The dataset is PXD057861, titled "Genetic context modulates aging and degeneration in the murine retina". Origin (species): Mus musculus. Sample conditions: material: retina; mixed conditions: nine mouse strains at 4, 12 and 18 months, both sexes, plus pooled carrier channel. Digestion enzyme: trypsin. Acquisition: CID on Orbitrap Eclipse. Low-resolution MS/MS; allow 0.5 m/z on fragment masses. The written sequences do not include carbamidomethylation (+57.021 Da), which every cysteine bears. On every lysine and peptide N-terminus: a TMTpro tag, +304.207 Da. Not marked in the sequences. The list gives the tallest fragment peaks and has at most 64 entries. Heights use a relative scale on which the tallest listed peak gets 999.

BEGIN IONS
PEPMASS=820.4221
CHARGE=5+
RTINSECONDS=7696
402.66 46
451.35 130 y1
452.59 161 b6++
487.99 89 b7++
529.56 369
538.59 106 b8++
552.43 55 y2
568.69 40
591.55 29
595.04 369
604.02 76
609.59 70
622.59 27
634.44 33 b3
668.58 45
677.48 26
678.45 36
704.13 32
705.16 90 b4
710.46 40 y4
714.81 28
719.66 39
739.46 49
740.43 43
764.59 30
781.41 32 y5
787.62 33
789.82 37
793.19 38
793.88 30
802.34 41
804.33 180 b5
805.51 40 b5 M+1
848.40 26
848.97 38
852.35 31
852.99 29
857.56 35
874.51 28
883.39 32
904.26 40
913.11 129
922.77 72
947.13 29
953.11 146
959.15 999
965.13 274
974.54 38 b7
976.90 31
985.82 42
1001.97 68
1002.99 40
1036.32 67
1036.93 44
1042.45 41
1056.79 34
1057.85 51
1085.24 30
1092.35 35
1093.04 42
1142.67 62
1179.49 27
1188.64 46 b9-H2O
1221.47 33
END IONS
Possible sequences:
- VTEAVVATMPEGLTPDLVQEACESELNEATGTK, fairly confident
Modified residues: only the fixed ones | Precursor mass error: +1.5 ppm | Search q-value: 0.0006 | From protein: Reticulon-4 (Rtn4, Q99P72) | Position in protein: 516-548 | Species: Mus musculus | Residues whose order the peaks leave open: V1-E3, M9-E28, T30-G31